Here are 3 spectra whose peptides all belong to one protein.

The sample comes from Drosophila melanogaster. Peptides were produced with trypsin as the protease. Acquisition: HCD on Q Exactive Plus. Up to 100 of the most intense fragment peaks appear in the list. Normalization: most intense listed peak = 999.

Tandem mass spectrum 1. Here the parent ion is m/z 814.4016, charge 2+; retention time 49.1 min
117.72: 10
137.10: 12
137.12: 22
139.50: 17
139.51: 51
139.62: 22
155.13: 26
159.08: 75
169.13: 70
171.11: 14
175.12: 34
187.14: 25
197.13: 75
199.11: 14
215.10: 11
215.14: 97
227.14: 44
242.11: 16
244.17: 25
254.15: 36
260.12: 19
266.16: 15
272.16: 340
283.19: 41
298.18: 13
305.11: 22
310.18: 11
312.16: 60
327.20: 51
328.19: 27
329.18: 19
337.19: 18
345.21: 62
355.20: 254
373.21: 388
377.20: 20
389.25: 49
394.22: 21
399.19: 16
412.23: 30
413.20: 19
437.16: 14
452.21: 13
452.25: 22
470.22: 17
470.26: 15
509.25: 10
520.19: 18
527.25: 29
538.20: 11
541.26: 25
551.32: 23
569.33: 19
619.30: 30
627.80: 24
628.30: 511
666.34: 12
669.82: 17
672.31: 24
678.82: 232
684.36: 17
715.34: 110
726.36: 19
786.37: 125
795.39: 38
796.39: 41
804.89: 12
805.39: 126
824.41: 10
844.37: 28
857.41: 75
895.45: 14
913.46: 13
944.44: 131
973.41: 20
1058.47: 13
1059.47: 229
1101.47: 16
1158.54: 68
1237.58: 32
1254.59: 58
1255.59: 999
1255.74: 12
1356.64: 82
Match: TGLTPVDSAASTDEQK[+8.0142] - 99%
Assignments:
  1255.59 y12
  628.30 y5
  373.21 b4
  272.16 b3
  355.20 b4-18
  678.82 y13^2
  1059.47 y10
  944.44 y9
  805.39 parent-18^2
  786.37 y7
  715.34 y6
  215.14 internal LT
  1356.64 y13
  159.08 b2
  857.41 y8
  197.13 internal PV
  169.13 internal PV-28
  1158.54 y11
  345.21 a4
  312.16 internal PVD
  283.19 y2
  254.15 b3-18
  1237.58 y12-18
  619.30 y12-18^2
  412.23 y3
  527.25 y4
  155.13 y1
  187.14 internal LT-28
  244.17 a3
  541.26 internal PVDSAA
  551.32 b6-18
  137.12 y1-18
  452.25 b5-18
  394.22 y3-18
  726.36 y14-18^2
  413.20 internal TPVD
  569.33 b6
  260.12 internal AST
  470.22 internal PVDSA
  684.36 b7
  669.82 y13-18^2
  399.19 internal PVDS
  242.11 internal AST-18
  470.26 b5
  266.16 y2-17
  199.11 internal TP
  895.45 b10-18
  171.11 internal GL
  298.18 internal TPV
  913.46 b10
  666.34 b7-18
  215.10 internal VD
  509.25 y4-18
  824.41 b9-18

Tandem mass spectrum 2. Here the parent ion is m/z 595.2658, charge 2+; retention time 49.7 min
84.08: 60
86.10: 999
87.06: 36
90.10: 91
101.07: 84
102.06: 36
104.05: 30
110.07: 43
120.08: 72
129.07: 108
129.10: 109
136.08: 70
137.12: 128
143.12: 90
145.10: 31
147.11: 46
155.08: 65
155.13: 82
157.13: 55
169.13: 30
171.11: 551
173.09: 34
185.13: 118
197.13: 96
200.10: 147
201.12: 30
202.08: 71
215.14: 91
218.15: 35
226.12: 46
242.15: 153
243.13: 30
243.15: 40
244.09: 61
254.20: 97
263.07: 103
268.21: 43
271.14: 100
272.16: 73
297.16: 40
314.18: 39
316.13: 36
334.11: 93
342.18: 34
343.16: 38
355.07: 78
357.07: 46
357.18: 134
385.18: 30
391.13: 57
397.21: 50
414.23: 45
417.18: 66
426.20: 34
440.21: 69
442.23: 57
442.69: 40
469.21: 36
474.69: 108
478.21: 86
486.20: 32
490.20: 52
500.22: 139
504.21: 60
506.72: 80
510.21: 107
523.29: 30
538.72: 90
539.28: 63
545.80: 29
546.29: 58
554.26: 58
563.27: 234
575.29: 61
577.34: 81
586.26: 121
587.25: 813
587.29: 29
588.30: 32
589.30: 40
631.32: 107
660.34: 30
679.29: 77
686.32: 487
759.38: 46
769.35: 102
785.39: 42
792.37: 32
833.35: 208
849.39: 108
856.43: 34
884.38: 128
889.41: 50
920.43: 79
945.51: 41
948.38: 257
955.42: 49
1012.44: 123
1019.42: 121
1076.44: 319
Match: LGADM[+15.9949]VSC[+125.0477]SR[+10.0083] - 99%
Assignments:
  86.10 immonium L/I
  587.25 y4
  171.11 b2
  686.32 y5
  1076.44 y9
  948.38 y7
  563.27 parent-64^2
  833.35 y6
  242.15 b3
  500.22 y3
  357.18 b4
  884.38 y7-64
  1012.44 y9-64
  1019.42 y8
  586.26 parent-18^2
  185.13 y1
  474.69 y7^2
  129.07 internal GA
  510.21 y8^2
  263.07 internal DM[+15.9949]
  769.35 y6-64
  334.11 internal ADM[+15.9949]
  143.12 a2
  538.72 y9^2
  478.21 y8-64^2
  101.07 internal GA-28
  506.72 y9-64^2
  272.16 y2
  440.21 b5-64
  417.18 y6^2
  539.28 b6-64
  244.09 internal GAD
  504.21 b5
  391.13 internal GADM[+15.9949]
  955.42 y8-64
  442.69 y7-64^2
  486.20 b5-18
  385.18 y6-64^2
  104.05 immonium M

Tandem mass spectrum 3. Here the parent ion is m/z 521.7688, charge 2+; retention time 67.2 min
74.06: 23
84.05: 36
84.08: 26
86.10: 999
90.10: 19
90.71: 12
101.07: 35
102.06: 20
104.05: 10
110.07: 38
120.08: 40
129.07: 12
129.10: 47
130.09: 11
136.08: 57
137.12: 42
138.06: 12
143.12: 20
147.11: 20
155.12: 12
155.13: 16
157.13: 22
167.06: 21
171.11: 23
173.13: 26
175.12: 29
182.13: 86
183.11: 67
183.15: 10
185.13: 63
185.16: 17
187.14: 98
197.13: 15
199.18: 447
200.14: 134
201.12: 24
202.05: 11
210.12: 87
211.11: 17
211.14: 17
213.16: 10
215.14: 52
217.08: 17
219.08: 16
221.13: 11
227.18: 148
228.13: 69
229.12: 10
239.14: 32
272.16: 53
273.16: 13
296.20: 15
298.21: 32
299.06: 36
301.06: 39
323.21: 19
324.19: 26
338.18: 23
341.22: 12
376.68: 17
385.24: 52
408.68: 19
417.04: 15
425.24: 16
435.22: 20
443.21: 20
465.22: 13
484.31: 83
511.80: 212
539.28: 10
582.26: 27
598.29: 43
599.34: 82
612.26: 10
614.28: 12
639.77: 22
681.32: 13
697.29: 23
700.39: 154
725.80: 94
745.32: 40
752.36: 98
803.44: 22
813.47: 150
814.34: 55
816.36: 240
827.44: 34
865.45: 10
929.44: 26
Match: IIAM[+15.9949]YYSR[+10.0083] - 99%
Assignments:
  86.10 immonium L/I
  199.18 a2
  816.36 y6
  227.18 b2
  752.36 y6-64
  185.13 y1
  136.08 immonium Y
  272.16 y2
  598.29 y4
  745.32 y5
  298.21 b3
  929.44 y7
  435.22 y3
  408.68 y6^2
  376.68 y6-64^2
  219.08 internal AM[+15.9949]
  465.22 y7^2
  681.32 y5-64
  104.05 immonium M
  865.45 y7-64

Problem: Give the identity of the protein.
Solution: GH11341p (Rpn5, Q9V3Z4).

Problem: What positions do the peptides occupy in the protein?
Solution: LGADMVSCSR (56-65), TGLTPVDSAASTDEQK (257-272), IIAMYYSR (406-413).

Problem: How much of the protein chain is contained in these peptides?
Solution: Coverage: 34 of 502 residues, 7%.